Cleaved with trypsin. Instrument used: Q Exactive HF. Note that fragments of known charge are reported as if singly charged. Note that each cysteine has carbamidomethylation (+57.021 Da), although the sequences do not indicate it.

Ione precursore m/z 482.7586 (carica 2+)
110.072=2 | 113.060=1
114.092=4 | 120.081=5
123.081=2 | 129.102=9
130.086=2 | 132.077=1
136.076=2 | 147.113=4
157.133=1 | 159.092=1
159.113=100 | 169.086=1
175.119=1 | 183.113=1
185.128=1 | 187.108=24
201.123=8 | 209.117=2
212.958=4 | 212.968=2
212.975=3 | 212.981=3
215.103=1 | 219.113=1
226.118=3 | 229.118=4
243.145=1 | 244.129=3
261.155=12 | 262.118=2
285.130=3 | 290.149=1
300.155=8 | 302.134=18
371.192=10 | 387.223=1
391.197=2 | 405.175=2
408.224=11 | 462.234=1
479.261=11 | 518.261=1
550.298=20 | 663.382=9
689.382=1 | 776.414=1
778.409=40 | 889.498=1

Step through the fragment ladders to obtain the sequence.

Given a precursor m/z of 482.7586 and a charge of 2+, the neutral mass equals 963.503 Da.

y ladder, read from the C-terminal end, beginning with water plus a proton (19.018):
y1 147.113: +128.095 = K
y2 261.155: +114.042 = N
y3 408.224: +147.069 = F
y4 479.261: +71.037 = A
y5 550.298: +71.037 = A
y6 663.382: +113.084 = L/I
y7 778.409: +115.027 = D
Intact peptide (MH+) less the final y ion: 186.10 = perhaps S + V (order unknown)

b ladder (N-terminus first), start = proton (1.007):
b2 187.108: +186.101 = perhaps S + V (order unknown)
b3 302.134: +115.026 = D

Sequence with mass gaps: [186.101]DLAAFNK. Any L could be I.

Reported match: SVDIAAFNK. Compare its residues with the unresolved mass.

186.101 Da is SV, whose residues add up to 186.100.
Total: 963.503 Da calculated, 963.503 Da from the precursor.

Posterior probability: 0.99
Labelled peaks: 120.081 immonium F, 129.102 y1-H2O, 130.086 y1-NH3, 147.113 y1, 157.133 int. IA-CO, 159.113 a2, 185.128 int. IA, 187.108 b2, 201.123 int. DI-CO, 215.103 int. VD, 219.113 int. AF, 229.118 int. DI, 243.145 y2-H2O, 244.129 y2-NH3, 261.155 y2, 262.118 int. FN, 290.149 int. AAF, 300.155 int. DIA, 302.134 b3, 371.192 int. DIAA, 391.197 y3-NH3, 408.224 y3, 462.234 y4-NH3, 479.261 y4, 550.298 y5, 663.382 y6, 778.409 y7